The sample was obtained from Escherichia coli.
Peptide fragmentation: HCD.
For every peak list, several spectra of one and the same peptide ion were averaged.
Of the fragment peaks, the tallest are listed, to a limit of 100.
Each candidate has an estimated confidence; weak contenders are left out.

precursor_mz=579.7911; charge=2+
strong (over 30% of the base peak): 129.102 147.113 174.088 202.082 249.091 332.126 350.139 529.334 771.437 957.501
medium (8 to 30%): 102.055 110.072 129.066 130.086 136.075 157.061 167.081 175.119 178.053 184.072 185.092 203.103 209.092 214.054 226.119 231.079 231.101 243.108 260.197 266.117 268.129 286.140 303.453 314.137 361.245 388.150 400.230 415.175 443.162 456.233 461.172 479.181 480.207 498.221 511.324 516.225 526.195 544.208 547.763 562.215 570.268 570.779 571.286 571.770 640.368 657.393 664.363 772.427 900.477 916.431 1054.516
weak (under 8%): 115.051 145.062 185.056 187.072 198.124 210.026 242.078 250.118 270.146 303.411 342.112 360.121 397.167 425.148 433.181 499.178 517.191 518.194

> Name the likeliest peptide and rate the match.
{"NSGENQPATLK": "99%"}

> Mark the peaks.
147.113 = y(1) | 260.197 = y(2) | 361.245 = y(3) | 529.334 = y(5) | 657.393 = y(6) | 771.437 = y(7) | 900.477 = y(8) | 957.501 = y(9) | 202.082 = b(2) | 388.150 = b(4) | 129.102 = y(1)-H2O | 130.086 = y(1)-NH3 | 511.324 = y(5)-H2O | 640.368 = y(6)-NH3 | 184.072 = b(2)-H2O | 185.056 = b(2)-NH3 | 242.078 = b(3)-NH3 | 174.088 = a(2) | 270.146 = internal-PAT | 102.055 = immonium E | 772.427 = y(7) isotope

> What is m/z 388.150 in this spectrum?
m/z 388.150 represents b(4), namely the first 4 residues (NSGE), charge 1+.

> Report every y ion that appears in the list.
y1, y2, y3, y5, y6, y7, y8 and y9.

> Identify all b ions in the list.
b2 and b4.